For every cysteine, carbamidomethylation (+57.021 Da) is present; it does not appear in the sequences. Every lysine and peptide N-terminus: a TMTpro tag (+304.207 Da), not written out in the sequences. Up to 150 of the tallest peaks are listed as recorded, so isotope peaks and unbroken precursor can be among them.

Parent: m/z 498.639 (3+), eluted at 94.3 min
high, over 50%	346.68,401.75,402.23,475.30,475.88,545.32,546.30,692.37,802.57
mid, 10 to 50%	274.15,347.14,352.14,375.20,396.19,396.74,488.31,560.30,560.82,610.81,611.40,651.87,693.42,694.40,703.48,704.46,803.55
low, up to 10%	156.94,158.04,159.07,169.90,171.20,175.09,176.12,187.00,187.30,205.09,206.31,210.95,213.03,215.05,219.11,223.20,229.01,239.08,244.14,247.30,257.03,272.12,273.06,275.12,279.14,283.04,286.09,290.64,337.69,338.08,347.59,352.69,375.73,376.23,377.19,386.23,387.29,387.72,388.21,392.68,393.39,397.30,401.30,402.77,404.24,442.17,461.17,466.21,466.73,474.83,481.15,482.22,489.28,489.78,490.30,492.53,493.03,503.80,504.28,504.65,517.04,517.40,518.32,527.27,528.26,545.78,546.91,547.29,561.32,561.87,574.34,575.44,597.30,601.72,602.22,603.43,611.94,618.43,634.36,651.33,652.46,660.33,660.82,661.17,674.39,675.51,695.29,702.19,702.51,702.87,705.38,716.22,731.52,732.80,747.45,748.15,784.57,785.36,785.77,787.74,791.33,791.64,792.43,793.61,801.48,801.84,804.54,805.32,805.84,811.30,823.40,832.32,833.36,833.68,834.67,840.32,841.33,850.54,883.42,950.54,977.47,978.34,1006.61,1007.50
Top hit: VIGEVFGLTVR
Confidence in the match: confident, 99%
Formula: C63[13C]7H117N15[15N]2O18 | Theoretical neutral mass: 1492.8938 Da | Backbone bonds with an ion: 10 of 10 | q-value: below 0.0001 | Neutral mass: 1492.895 Da
Explained peaks: 545.32: y5, 475.30: b6++, 401.75: b5++, 692.37: y6, 802.57: b5, 346.68: y6++, 703.48: b4, 375.20: y3, 560.82: b8++, 488.31: y4, 274.15: y2, 610.81: b9++, 396.19: y7++, 651.87: b10-H2O++ or b10-NH3++, 517.40: b2, 504.28: b7++, 404.24: b1, 527.27: y5-H2O, 674.39: y6-H2O, 1006.61: b7, 175.09: y1, 574.34: b3, 545.78: y10++, 518.32: b2 M+1, 675.51: y6-H2O M+1

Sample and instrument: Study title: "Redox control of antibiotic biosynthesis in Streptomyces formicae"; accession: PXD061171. Sample from Streptomyces formicae. Recorded for this sample: material: whole-cell biomass; medium: SFM agar; time: 5 days growth. Proteins were cut into peptides with trypsin. Data were collected with CID fragmentation on Orbitrap Eclipse. Fragment m/z values are accurate only to about 0.5.